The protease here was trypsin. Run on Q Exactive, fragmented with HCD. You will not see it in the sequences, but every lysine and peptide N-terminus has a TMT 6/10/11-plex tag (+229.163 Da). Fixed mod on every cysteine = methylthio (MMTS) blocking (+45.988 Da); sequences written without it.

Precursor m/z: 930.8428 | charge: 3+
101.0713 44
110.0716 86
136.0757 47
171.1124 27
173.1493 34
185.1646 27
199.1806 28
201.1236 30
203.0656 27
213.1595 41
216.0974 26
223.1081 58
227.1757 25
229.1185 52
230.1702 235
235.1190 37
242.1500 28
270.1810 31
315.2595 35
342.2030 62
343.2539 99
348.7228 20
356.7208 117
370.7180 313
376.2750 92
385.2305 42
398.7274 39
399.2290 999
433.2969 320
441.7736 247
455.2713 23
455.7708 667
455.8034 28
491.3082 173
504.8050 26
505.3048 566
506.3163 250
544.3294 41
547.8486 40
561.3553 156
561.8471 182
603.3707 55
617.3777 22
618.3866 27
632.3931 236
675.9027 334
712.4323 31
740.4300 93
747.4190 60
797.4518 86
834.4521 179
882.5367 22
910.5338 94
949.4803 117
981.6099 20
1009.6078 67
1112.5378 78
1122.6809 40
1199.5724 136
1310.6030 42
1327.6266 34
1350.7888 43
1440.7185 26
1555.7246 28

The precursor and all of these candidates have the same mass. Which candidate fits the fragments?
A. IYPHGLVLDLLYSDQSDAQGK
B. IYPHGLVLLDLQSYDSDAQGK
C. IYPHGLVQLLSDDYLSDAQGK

Best fit: B
The number of matched b and y ions is 23 for A, 27 for B and 17 for C.

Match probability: 99%
Peaks accounted for: 101.0713 -> Q immonium, 110.0716 -> H immonium, 136.0757 -> Y immonium, 171.1124 -> int GL, 185.1646 -> int LV-CO, 199.1806 -> int LL-CO, 201.1236 -> int LD-CO, 203.0656 -> int DS, 213.1595 -> int LV, 216.0974 -> int QS, 227.1757 -> int LL, 229.1185 -> int LD, 230.1702 -> cleaved tag, 235.1190 -> int PH, 242.1500 -> int LQ, 270.1810 -> int GLV, 315.2595 -> a1, 342.2030 -> int LLD, 343.2539 -> b1, 370.7180 -> b4++, 376.2750 -> y1, 399.2290 -> b5++, 433.2969 -> y2, 455.7708 -> b6++, 505.3048 -> b7++, 506.3163 -> b2, 544.3294 -> y3-NH3, 561.3553 -> y3, 561.8471 -> b8++, 603.3707 -> b3, 617.3777 -> int PHGLVL, 618.3866 -> b9++, 632.3931 -> y4, 675.9027 -> b10++, 712.4323 -> a4, 740.4300 -> b4, 747.4190 -> y5, 797.4518 -> b5, 834.4521 -> y6, 882.5367 -> a6, 910.5338 -> b6, 949.4803 -> y7, 981.6099 -> a7, 1009.6078 -> b7, 1112.5378 -> y8, 1122.6809 -> b8, 1199.5724 -> y9, 1310.6030 -> y10-NH3, 1327.6266 -> y10, 1350.7888 -> b10, 1440.7185 -> y11